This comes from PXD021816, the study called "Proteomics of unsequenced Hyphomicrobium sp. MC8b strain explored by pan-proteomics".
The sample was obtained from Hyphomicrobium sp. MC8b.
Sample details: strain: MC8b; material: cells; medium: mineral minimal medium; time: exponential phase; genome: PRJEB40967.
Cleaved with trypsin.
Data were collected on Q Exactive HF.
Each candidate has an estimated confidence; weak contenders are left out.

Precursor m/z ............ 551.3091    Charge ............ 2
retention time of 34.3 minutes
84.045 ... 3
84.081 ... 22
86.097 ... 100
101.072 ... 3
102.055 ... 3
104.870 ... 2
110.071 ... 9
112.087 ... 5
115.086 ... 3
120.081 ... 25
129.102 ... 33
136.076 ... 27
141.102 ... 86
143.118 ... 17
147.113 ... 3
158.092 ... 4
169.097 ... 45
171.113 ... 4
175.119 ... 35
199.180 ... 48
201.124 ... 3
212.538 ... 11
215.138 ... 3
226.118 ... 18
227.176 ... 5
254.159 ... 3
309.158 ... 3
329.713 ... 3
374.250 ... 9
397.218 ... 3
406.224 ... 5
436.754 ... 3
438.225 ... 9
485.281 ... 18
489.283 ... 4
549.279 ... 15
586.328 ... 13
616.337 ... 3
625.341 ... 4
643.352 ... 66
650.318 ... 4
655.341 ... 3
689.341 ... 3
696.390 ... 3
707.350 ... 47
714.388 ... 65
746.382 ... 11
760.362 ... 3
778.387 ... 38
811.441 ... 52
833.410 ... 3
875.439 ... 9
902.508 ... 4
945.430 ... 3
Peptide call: LIPAGTGGM[+15.9949]LR
Match probability: 99%
Next best: none found
PTMs: oxidation on M9; Chemical formula: C47H84N14O14S; Calculated monoisotopic mass: 1100.6012 Da; Mass error: +2.2 ppm; Explained intensity: 60%; Bond coverage: 5 of 10; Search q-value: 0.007; Neutral mass: 1100.604 Da; Residues whose order the peaks leave open: G5-T6, G7-L10
Annotated peaks:
84.045 ... 3 "unknown"
84.081 ... 22 "unknown"
86.097 ... 100 "L/I immonium"
101.072 ... 3 "unknown"
102.055 ... 3 "unknown"
104.870 ... 2 "unknown"
110.071 ... 9 "unknown"
112.087 ... 5 "R-NH3 immonium"
115.086 ... 3 "unknown"
120.081 ... 25 "unknown"
129.102 ... 33 "unknown"
136.076 ... 27 "unknown"
141.102 ... 86 "unknown"
143.118 ... 17 "unknown"
147.113 ... 3 "unknown"
158.092 ... 4 "y1-NH3"
169.097 ... 45 "unknown"
171.113 ... 4 "unknown"
175.119 ... 35 "y1"
199.180 ... 48 "a2"
201.124 ... 3 "unknown"
212.538 ... 11 "unknown"
215.138 ... 3 "unknown"
226.118 ... 18 "internal-PAG"
227.176 ... 5 "b2"
254.159 ... 3 "unknown"
309.158 ... 3 "unknown"
329.713 ... 3 "unknown"
374.250 ... 9 "unknown"
397.218 ... 3 "unknown"
406.224 ... 5 "y9-CH4SO++"
436.754 ... 3 "unknown"
438.225 ... 9 "y9++"
485.281 ... 18 "y5-CH4SO"
489.283 ... 4 "unknown"
549.279 ... 15 "y5"
586.328 ... 13 "y6-CH4SO"
616.337 ... 3 "unknown"
625.341 ... 4 "unknown"
643.352 ... 66 "y7-CH4SO"
650.318 ... 4 "unknown"
655.341 ... 3 "unknown"
689.341 ... 3 "y7-H2O"
696.390 ... 3 "unknown"
707.350 ... 47 "y7"
714.388 ... 65 "y8-CH4SO"
746.382 ... 11 "unknown"
760.362 ... 3 "unknown"
778.387 ... 38 "y8"
811.441 ... 52 "y9-CH4SO"
833.410 ... 3 "unknown"
875.439 ... 9 "y9"
902.508 ... 4 "unknown"
945.430 ... 3 "unknown"